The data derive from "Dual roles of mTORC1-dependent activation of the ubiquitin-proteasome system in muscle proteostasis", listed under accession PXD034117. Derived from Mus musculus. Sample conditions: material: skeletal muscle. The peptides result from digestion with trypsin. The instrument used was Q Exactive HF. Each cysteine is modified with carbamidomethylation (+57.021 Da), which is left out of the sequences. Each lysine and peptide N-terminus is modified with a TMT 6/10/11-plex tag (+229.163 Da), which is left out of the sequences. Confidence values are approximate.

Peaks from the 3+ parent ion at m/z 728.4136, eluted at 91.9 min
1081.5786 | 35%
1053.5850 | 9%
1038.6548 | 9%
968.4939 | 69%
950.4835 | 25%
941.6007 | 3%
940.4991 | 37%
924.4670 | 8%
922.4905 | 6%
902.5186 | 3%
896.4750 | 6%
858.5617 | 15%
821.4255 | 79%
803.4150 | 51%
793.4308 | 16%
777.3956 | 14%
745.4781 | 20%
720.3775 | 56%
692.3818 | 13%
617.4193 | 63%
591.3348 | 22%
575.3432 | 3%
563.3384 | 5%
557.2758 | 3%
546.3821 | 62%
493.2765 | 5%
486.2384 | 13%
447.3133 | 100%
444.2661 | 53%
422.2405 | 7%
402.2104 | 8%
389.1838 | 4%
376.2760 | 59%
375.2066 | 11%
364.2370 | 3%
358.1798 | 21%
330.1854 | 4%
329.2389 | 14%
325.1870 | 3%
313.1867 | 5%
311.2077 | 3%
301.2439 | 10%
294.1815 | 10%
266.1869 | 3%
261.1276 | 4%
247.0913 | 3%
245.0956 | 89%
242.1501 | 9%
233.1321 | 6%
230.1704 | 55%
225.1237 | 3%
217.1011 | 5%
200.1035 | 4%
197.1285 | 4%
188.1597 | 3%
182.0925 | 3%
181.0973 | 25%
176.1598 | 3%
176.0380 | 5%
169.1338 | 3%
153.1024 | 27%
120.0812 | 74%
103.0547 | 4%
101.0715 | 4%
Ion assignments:
- 101.0715: imm Q
- 120.0812: imm F
- 200.1035: QA internal
- 217.1011: PM(+15.99)-CO internal
- 230.1704: tag ion
- 233.1321: M(+15.99)L-CO internal
- 242.1501: LQ internal
- 245.0956: PM(+15.99) internal
- 261.1276: M(+15.99)L internal
- 301.2439: a1
- 313.1867: LQA internal
- 329.2389: b1
- 358.1798: LPM(+15.99) internal
- 376.2760: y1
- 389.1838: M(+15.99)LQ internal
- 444.2661: b2
- 447.3133: y2
- 486.2384: PM(+15.99)LQ internal
- 546.3821: y3
- 557.2758: PM(+15.99)LQA internal
- 563.3384: a3
- 591.3348: b3
- 617.4193: y4
- 692.3818: a4
- 720.3775: b4
- 745.4781: y5
- 793.4308: a5
- 803.4150: b5-H2O
- 821.4255: b5
- 858.5617: y6
- 940.4991: a6
- 941.6007: y7-CH4SO
- 950.4835: b6-H2O
- 968.4939: b6
- 1038.6548: y8-CH4SO
- 1053.5850: a7
- 1081.5786: b7
Plausible peptides:
* VDFETFLPM(+15.99)LQAVAK, probability 99%
Modified residues: oxidation on M9
Chemical formula: C96[13C]8H165N19[15N]2O27S
Calculated monoisotopic mass: 2182.2114 Da
Mass error: +3.5 ppm
Bonds covered: 13 of 14
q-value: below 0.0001
Protein: Myosin light chain 6B (Myl6b, Q8CI43)
Location: 121-135
Taxon: Mus musculus
Measured neutral mass: 2182.219 Da
Residues whose order the peaks leave open: P8-M9